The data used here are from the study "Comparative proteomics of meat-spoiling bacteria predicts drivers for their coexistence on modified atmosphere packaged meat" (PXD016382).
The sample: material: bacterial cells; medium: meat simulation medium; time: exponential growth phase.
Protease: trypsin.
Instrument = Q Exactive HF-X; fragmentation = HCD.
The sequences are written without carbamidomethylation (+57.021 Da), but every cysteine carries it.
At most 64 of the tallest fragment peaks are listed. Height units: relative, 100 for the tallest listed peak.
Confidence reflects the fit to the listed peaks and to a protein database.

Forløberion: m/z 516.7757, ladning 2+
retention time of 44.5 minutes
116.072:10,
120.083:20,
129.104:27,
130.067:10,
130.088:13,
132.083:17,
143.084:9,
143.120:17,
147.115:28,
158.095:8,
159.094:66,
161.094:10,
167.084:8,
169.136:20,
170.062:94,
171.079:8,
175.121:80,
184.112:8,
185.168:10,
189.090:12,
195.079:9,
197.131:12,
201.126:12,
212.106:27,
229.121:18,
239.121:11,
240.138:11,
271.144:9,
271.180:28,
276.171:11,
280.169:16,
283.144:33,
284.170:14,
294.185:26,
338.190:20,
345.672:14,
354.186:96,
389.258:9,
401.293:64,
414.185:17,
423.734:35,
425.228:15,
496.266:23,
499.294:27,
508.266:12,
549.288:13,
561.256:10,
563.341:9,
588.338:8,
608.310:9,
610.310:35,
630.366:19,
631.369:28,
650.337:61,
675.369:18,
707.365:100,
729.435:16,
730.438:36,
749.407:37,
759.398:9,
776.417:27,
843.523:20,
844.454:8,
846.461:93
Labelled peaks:
* 175.121 = y1 +R
* 276.171 = y2 +T
* 389.258 = y3 +L
* 549.288 = y4 +C
* 650.337 = y5 +T
* 749.407 = y6 +V
* 846.461 = y7 +P
* 423.734 = y7++
* 158.095 = y1-NH3
* 508.266 = p-NH3++
* 159.094 = immonium W
Possible peptides:
  WPVTCLTR (prob. 99%)
Chemical formula: C46H73N13O12S
Theoretical neutral mass: 1031.5222 Da
Precursor error: +14.1 ppm
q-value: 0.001
Protein: Energy-coupling factor transporter ATP-binding protein EcfA2 (ecfAB, A0A1D2KUS5)
Position in protein: 265-272
Measured neutral mass: 1031.537 Da
Residues the ladder does not order: none